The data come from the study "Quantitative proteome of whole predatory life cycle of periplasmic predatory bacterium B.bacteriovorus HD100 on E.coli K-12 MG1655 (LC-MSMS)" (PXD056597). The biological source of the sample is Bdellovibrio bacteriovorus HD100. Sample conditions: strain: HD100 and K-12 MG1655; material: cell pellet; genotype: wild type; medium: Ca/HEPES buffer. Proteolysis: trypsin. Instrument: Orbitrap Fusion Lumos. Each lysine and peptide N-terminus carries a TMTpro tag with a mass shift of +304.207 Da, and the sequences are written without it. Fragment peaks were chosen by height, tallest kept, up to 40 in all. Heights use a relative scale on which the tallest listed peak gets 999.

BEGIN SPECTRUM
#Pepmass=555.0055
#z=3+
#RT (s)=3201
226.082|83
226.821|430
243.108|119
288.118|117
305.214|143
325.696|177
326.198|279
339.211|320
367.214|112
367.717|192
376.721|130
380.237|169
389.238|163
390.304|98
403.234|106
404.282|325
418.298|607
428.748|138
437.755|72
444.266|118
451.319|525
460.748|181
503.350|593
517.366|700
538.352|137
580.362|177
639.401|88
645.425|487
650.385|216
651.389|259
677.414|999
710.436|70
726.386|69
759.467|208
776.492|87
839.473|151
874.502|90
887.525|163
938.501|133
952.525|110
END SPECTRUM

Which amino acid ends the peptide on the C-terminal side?
That is lysine (K).

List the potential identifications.
#1 IVQNQVPEK, 0.99

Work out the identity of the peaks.
243.108 is internal QN, 305.214 is whole tag, 339.211 is y3²⁺, 390.304 is a1, 418.298 is b1, 444.266 is y5-NH3²⁺, 451.319 is y1, 517.366 is b2, 580.362 is y2, 645.425 is b3, 677.414 is y3, 759.467 is b4, 887.525 is b5

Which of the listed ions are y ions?
y1, y2 and y3.

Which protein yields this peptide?
ATP-dependent Clp protease subunit (clpA, Q6MNG8), residues 244 to 252.

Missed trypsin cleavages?
No missed cleavages.